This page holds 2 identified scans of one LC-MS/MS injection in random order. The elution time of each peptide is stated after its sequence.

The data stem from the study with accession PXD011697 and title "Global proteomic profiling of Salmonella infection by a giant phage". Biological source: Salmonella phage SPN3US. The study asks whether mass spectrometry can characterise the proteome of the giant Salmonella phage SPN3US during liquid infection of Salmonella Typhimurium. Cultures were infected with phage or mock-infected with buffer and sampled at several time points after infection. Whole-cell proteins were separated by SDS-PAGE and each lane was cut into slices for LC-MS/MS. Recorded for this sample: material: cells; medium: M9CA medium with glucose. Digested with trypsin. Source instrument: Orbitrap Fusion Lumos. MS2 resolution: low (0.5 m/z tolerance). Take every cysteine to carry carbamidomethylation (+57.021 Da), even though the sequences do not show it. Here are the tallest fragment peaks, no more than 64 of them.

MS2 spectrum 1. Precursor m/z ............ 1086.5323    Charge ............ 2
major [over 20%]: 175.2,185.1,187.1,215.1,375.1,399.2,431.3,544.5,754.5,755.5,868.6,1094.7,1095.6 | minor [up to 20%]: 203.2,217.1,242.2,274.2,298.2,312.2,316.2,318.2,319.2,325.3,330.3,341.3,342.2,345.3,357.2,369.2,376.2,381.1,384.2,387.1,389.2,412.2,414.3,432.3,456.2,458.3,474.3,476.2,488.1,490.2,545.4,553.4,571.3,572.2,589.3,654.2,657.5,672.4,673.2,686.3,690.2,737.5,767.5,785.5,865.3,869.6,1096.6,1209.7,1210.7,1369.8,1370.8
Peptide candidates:
1) DVTTGDTLCDPENPIILE(+14.02)R	90%
Explained peaks: 175.2 -> y1, 318.2 -> y2, 431.3 -> y3, 544.5 -> y4, 657.5 -> y5, 754.5 -> y6, 868.6 -> y7, 1094.7 -> y9, 1209.7 -> y10, 1369.8 -> y11, 215.1 -> b2, 316.2 -> b3, 474.3 -> b5, 589.3 -> b6, 690.2 -> b7, 414.3 -> y3-NH3, 737.5 -> y6-NH3, 298.2 -> b3-H2O, 399.2 -> b4-H2O, 456.2 -> b5-H2O, 571.3 -> b6-H2O, 672.4 -> b7-H2O, 785.5 -> b8-H2O, 187.1 -> a2, 389.2 -> a4, 432.3 -> y3+i, 545.4 -> y4+i, 755.5 -> y6+i, 869.6 -> y7+i
RT: 81.4 min

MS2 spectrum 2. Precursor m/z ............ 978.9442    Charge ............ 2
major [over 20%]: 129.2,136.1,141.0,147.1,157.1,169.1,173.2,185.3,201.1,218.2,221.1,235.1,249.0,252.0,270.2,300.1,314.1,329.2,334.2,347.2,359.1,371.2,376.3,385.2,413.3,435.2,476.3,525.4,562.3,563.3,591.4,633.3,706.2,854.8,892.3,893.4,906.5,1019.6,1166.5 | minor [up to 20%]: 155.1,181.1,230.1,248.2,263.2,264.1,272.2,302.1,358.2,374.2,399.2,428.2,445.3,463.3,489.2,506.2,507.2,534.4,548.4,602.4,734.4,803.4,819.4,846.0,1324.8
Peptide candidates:
1) M(+15.99)TPATDGTFISIDDEEAK	99%
Explained peaks: 147.1 -> y1, 218.2 -> y2, 347.2 -> y3, 476.3 -> y4, 591.4 -> y5, 706.2 -> y6, 819.4 -> y7, 906.5 -> y8, 1019.6 -> y9, 1166.5 -> y10, 1324.8 -> y12, 854.8 -> y16^2, 249.0 -> b2, 633.3 -> b6, 129.2 -> y1-H2O, 399.2 -> b4-H2O, 221.1 -> a2, 329.2 -> y3-H2O or b3-NH3
RT: 62.5 min